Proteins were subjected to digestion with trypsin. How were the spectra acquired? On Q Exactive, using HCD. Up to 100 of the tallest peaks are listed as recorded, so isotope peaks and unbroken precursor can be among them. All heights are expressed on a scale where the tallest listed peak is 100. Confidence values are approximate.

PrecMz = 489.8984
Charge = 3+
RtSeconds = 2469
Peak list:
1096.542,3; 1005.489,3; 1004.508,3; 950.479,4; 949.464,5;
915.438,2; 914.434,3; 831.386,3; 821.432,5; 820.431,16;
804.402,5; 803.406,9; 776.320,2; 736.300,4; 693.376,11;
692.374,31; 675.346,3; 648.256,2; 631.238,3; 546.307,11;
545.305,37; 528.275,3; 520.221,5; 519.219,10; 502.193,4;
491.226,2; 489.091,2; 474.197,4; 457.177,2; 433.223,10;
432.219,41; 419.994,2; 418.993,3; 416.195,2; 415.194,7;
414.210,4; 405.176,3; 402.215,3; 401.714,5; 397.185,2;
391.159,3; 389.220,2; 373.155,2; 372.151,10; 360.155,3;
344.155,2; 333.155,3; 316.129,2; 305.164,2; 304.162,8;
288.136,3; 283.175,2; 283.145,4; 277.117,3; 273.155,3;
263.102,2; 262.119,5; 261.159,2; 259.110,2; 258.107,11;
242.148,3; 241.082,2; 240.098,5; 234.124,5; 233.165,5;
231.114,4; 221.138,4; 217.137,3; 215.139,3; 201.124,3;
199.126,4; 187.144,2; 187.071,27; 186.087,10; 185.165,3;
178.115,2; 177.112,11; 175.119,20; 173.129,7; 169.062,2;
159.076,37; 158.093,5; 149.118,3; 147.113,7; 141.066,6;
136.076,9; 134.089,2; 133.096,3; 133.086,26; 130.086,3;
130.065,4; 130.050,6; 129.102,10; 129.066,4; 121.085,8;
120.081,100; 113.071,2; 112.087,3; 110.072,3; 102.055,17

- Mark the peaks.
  [(175.119, "y1+"), (304.162, "y2+"), (432.219, "y3+"), (545.305, "y4+"), (273.155, "y4++"), (692.374, "y5+"), (820.431, "y6+"), (949.464, "y7+"), (1096.542, "y8+"), (187.071, "b2+"), (258.107, "b3+"), (372.151, "b4+"), (519.219, "b5+"), (648.256, "b6+"), (776.320, "b7+"), (158.093, "y1-NH3+"), (414.210, "y3-H2O+"), (415.194, "y3-NH3+"), (528.275, "y4-NH3+"), (675.346, "y5-NH3+"), (803.406, "y6-NH3+"), (401.714, "y6-H2O++"), (169.062, "b2-H2O+"), (240.098, "b3-H2O+"), (502.193, "b5-NH3+"), (631.238, "b6-NH3+"), (159.076, "a2+"), (344.155, "a4+"), (491.226, "a5+"), (186.087, "internal AN"), (233.165, "internal FL-CO"), (234.124, "internal NF-CO"), (242.148, "internal LQ"), (261.159, "internal FL"), (262.119, "internal NF"), (277.117, "internal FE"), (333.155, "internal ANF"), (389.220, "internal QFL"), (391.159, "internal NFE"), (405.176, "internal FEQ"), (102.055, "imm(E)"), (112.087, "imm(R-NH3)"), (120.081, "imm(F)"), (121.085, "imm(F) isotope"), (259.110, "b3+ isotope"), (305.164, "y2+ isotope"), (373.155, "b4+ isotope"), (402.215, "y6-H2O++ isotope"), (416.195, "y3-NH3+ isotope"), (433.223, "y3+ isotope"), (520.221, "b5+ isotope"), (546.307, "y4+ isotope"), (693.376, "y5+ isotope"), (821.432, "y6+ isotope")]

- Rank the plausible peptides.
  DAANFEQFLQER (confidence 99%)

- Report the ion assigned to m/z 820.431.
  Ion y6+ is the peak at m/z 820.431: the last 6 residues (QFLQER), charge 1+.

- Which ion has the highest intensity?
  For m/z 120.081, the assignment is imm(F): the immonium ion of phenylalanine.

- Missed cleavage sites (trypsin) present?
  Count: 0.